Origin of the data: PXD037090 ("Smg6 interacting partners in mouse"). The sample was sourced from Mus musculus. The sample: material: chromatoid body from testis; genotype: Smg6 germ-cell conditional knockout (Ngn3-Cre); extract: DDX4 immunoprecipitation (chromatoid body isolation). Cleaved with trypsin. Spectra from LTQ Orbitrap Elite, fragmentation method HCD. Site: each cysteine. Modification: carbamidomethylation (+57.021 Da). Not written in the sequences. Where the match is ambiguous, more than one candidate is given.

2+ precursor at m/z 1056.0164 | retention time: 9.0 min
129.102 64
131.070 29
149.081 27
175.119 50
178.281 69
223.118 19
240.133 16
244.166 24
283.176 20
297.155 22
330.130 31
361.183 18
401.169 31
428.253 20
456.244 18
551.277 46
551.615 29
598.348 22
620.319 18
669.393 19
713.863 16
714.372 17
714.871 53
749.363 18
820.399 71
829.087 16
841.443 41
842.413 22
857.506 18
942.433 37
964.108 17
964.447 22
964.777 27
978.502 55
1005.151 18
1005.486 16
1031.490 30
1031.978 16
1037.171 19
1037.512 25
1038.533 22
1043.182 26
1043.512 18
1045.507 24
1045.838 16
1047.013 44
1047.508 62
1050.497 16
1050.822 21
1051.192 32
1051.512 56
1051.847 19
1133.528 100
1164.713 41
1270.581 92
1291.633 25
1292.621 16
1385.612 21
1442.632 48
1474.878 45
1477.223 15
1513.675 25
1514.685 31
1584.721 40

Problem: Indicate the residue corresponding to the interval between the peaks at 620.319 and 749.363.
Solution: Delta = 129.044; match: glutamate (E) (residue mass 129.043).

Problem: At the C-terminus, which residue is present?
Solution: R = arginine.

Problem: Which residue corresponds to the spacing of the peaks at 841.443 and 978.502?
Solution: The match is histidine (H): gap 137.059, residue mass 137.059.

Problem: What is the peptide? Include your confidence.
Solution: VKAEVAAGDHPTDAEMKGER
ID confidence: 98%

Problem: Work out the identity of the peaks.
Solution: 175.119: y1; 361.183: y3; 428.253: b4; 620.319: y5; 669.393: b7; 749.363: y6; 820.399: y7; 841.443: b9; 942.433: y18^2; 978.502: b10; 1047.013: precursor-H2O^2; 1047.508: precursor-NH3^2; 1133.528: y10; 1270.581: y11; 1291.633: b13; 1385.612: y12; 1442.632: y13; 1513.675: y14; 1514.685: y14 iso1; 1584.721: y15

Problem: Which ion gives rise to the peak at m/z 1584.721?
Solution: The ion y15 gives the peak at m/z 1584.721; it corresponds to the last 15 residues (AAGDHPTDAEMKGER), charge 1+.